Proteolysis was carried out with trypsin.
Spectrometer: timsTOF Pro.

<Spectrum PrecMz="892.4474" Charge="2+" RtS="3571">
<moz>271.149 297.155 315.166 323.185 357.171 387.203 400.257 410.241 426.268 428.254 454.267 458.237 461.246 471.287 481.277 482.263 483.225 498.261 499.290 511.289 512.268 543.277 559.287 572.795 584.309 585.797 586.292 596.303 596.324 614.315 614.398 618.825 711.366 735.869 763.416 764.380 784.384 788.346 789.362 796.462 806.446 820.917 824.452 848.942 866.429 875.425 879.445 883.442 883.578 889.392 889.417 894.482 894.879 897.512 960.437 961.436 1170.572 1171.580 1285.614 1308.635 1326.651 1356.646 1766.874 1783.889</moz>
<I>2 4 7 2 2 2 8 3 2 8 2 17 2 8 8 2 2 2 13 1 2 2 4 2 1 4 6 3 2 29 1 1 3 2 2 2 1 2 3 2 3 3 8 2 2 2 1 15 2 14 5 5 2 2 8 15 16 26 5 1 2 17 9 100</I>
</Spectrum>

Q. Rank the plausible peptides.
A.
1. SGLGIADPIATNDTPEGR	99%

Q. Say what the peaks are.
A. 458.237 [y4], 559.287 [y5], 788.346 [y7], 889.392 [y8], 960.437 [y9], 1170.572 [y11], 585.797 [y11^2], 1285.614 [y12], 1356.646 [y13], 848.942 [y17^2], 315.166 [b4], 428.254 [b5], 499.290 [b6], 614.315 [b7], 711.366 [b8], 824.452 [b9], 1326.651 [b14], 297.155 [b4-H2O], 410.241 [b5-H2O], 481.277 [b6-H2O], 596.303 [b7-H2O], 806.446 [b9-H2O], 1308.635 [b14-H2O], 400.257 [a5], 796.462 [a9], 883.442 [precursor-H2O^2], 1783.889 [precursor]